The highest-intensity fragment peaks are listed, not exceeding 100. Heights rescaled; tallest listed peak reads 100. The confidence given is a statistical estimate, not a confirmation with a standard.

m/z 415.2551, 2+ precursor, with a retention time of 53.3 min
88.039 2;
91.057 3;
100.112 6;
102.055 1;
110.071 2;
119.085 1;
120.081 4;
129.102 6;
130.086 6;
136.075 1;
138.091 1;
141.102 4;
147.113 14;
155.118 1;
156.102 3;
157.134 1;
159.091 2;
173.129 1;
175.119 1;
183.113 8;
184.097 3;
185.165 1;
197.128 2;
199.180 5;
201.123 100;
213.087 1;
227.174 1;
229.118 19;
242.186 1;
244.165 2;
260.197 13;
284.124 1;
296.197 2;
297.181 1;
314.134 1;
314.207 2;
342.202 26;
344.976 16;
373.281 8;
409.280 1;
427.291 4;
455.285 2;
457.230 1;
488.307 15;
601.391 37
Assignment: DLLDLIK
Match probability: 0.75
Lower-ranked matches: DIIDIIK [0.20]
Identified fragments (first sequence):
ion	m/z
a2	201.123
y5	601.391
b3	342.202
b2	229.118
y4	488.307
y1	147.113
y2	260.197
y3	373.281
y1-NH3	130.086
y1-H2O	129.102
int(LL-CO)	199.180
a3	314.207
int(LLDL)	455.285
a1	88.039
y2-H2O	242.186
b4	457.230
int(LL)	227.174

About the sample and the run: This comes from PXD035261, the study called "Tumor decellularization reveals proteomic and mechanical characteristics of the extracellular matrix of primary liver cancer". Biological source: Homo sapiens. Enzyme: trypsin. Spectra from Orbitrap Fusion Lumos, fragmentation method HCD.